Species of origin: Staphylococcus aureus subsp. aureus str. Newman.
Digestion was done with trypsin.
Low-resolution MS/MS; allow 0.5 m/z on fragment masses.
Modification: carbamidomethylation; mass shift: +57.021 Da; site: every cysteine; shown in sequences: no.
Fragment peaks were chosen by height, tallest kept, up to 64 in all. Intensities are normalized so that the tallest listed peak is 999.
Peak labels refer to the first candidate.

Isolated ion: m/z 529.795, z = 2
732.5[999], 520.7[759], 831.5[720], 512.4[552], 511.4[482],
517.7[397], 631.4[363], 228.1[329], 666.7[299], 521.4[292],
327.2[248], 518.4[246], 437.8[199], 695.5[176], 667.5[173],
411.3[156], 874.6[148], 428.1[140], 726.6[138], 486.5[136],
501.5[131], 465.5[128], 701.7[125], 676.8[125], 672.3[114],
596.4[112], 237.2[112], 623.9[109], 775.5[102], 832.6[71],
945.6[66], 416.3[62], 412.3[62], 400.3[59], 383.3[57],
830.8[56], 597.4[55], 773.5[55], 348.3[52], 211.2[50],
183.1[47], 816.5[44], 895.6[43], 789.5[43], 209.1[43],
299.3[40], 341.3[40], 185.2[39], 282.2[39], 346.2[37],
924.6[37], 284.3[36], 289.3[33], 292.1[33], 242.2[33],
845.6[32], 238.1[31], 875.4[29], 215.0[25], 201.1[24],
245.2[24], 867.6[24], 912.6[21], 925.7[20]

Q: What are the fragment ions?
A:
211.2	b2-NH3
228.1	b2
289.3	y3
299.3	a3
327.2	b3
400.3	a4
411.3	b4-NH3
416.3	y8^2
428.1	b4
518.4	y5
520.7	prec-H2O^2
631.4	y6
732.5	y7
831.5	y8
832.6	y8 13C
895.6	b9-NH3
912.6	b9
945.6	y9

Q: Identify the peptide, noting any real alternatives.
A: LNVTLNDAAK (99%)

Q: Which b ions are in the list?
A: b2, b3, b4 and b9.

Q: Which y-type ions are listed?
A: y3, y5, y6, y7, y8 and y9.

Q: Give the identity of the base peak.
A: The peak at m/z 732.5 is y7: the last 7 residues (TLNDAAK), charge 1+.

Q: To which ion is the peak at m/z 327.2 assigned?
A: Identity of m/z 327.2: b3 - the first 3 residues (LNV), charge 1+.